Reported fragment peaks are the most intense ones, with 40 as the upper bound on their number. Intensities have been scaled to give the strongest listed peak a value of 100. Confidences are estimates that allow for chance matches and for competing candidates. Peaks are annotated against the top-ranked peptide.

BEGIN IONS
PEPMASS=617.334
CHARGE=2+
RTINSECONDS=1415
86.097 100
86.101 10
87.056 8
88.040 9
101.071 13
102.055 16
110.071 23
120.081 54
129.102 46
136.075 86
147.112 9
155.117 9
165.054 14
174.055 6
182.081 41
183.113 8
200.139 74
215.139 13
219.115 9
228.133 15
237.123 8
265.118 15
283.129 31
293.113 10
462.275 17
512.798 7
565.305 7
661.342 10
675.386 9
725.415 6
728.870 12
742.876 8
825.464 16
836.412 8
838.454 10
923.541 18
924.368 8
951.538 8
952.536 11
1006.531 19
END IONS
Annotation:
86.097  immonium L/I
87.056  a1
136.075  immonium Y
182.081  y1
200.139  a2
215.139  int(IT)
228.133  b2
265.118  y2-H2O
283.129  y2
675.386  b5
825.464  y6-H2O
838.454  b6
923.541  a7
951.538  b7
1006.531  y7
ID: NIYRKYITY - 99%
Mods: none | Theoretical neutral mass: 1232.6554 Da | Cleavages seen: 5 of 8 | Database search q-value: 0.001 | Species: Homo sapiens | Measured neutral mass: 1232.653 Da | Order taken from the database: N1-I2, Y3-K5

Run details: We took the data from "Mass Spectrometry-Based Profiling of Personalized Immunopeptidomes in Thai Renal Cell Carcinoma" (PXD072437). This one is from Homo sapiens. The sample: material: kidney tumour tissue; clinical group: renal cell carcinoma; extract: HLA class I immunopeptides (W6/32 immunoprecipitation); fraction: 3. Data were acquired on peptides that had not been treated with a protease. Mass spectrometer: Q Exactive HF.